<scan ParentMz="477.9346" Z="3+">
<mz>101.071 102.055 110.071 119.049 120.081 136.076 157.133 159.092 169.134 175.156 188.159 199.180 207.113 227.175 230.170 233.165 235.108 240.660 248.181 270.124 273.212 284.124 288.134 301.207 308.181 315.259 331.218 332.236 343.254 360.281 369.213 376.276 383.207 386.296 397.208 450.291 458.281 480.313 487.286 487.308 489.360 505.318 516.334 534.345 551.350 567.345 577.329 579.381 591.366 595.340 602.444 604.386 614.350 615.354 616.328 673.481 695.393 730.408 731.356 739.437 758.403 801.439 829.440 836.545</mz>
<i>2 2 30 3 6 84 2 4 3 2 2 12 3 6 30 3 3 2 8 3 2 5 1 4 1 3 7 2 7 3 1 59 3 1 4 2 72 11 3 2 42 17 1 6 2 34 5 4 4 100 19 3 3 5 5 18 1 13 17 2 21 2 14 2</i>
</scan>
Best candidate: (tmt)-AWEDPVEK(tmt)
Certainty: 99%
Mods: a TMT 6/10/11-plex tag on the N-terminus and a TMT 6/10/11-plex tag on K8 | Cleavages seen: 7 of 7 | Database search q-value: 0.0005 | Protein: Epidermal growth factor receptor kinase substrate 8-like protein 1 (EPS8L1, Q8TE68) | Precursor neutral mass: 1430.782 Da
Identified fragments: y1 376.276, y2 505.318, y3 604.386, b1 301.207, b2 487.286, b3 616.328, b4 731.356, y2-H2O 487.308, a1 273.212, immonium E 102.055, immonium W 159.092, cleaved tag 230.170

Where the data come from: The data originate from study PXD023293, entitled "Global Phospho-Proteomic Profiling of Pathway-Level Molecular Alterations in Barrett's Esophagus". The sample was sourced from Homo sapiens. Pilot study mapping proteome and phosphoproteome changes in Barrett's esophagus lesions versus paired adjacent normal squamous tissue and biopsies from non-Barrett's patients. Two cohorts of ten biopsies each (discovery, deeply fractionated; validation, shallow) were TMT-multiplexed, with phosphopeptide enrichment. Sample details: material: esophageal biopsy; multiplexed: Barrett's esophagus, paired adjacent normal and non-Barrett's control biopsies. Proteins were subjected to digestion with trypsin. Which instrument? Q Exactive HF-X. The peak lists were processed by MaxQuant, which moves fragments of known charge to their 1+ m/z.